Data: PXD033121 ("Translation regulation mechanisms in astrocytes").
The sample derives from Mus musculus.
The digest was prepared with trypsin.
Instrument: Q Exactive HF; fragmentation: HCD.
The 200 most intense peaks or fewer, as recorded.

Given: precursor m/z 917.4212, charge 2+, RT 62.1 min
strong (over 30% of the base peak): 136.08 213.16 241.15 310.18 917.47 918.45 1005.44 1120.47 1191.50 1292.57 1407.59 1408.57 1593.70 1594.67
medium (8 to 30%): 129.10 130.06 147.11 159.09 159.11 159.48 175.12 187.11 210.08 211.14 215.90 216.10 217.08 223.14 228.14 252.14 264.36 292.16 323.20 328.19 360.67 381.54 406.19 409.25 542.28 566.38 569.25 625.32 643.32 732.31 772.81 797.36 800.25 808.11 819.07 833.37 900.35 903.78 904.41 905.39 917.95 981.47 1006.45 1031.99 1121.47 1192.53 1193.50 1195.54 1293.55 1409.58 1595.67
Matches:
- (+26.02)-ITSVDTADTATYYC(+57.02)AR [very likely, 85%]
Mods: an acetaldehyde adduct on the N-terminus and carbamidomethylation on C14 | Calculated mass: 1832.8251 Da | Share of listed intensity explained: 52% | Bond coverage: 13 of 15 | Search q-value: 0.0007 | Source protein: Immunoglobulin heavy variable V8-12 (Ighv8-12, A0A0G2JDE1) | Residues: 103-118 | Order not fixed by the main ion series: I1-T2, C14-A15
Peak annotations: immonium Y (136.08); int SV-CO (159.11); y1+ (175.12); int SV (187.11); a2+ (213.16); int DT (217.08); b2-H2O+ (223.14); b2+ (241.15); b3-H2O+ (310.18); b3+ (328.19); y3+ (406.19); b4-H2O+ (409.25); b5+ (542.28); y4+ (569.25); b6-H2O+ (625.32); b6+ (643.32); y5+ (732.31); y6+ (833.37); y7+ (904.41); y8+ (1005.44); y8+ 13C (1006.45); y9+ (1120.47); y9+ 13C (1121.47); y10+ (1191.50); y11+ (1292.57); y12+ (1407.59); y14+ (1593.70)